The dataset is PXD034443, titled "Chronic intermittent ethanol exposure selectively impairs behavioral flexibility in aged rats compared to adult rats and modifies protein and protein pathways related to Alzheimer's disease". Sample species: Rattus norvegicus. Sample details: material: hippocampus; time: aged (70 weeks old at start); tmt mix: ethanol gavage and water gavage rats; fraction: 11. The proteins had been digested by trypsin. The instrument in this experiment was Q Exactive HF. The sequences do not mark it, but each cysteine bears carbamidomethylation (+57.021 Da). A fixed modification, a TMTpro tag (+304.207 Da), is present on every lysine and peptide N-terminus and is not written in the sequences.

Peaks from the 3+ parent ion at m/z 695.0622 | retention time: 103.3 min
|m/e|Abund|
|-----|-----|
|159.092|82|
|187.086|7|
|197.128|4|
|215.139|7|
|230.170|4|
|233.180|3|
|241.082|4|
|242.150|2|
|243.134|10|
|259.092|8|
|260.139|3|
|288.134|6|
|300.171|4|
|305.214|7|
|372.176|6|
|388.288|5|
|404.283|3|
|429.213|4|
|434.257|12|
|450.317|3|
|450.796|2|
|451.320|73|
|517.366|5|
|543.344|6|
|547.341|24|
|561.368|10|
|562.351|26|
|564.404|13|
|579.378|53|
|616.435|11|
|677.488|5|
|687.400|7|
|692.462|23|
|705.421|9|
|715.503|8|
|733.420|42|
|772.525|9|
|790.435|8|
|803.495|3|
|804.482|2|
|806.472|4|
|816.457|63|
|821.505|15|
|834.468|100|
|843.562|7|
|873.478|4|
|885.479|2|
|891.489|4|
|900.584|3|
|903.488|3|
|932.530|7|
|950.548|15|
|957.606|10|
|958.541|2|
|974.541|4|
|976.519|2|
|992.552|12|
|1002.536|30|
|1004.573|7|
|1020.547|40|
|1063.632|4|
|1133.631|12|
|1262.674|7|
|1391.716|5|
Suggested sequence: ELWTWLEELQK (almost certain)
Modifications: only the fixed ones
Monoisotopic mass: 2082.1647 Da
Bonds covered: 10 of 10
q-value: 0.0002
From protein: Triple functional domain protein (Trio, F1M0Z1)
Position in protein: 682-692
Organism: Rattus norvegicus
Precursor neutral mass: 2082.165 Da
Order not shown by the fragments: none
Peak annotations:
- 451.320: y1
- 579.378: y2
- 692.462: y3
- 821.505: y4
- 950.548: y5
- 1063.632: y6
- 434.257: b1
- 547.341: b2
- 733.420: b3
- 834.468: b4
- 1020.547: b5
- 1133.631: b6
- 1262.674: b7
- 1391.716: b8
- 561.368: y2-18
- 562.351: y2-17
- 803.495: y4-18
- 804.482: y4-17
- 932.530: y5-18
- 816.457: b4-18
- 1002.536: b5-18
- 705.421: a3
- 806.472: a4
- 992.552: a5
- 215.139: int. LE-28
- 241.082: int. EE-18
- 242.150: int. LQ
- 243.134: int. LE
- 259.092: int. EE
- 260.139: int. WT-28
- 288.134: int. WT
- 300.171: int. LW
- 372.176: int. LEE
- 429.213: int. WLE
- 159.092: immonium W
- 305.214: cleaved tag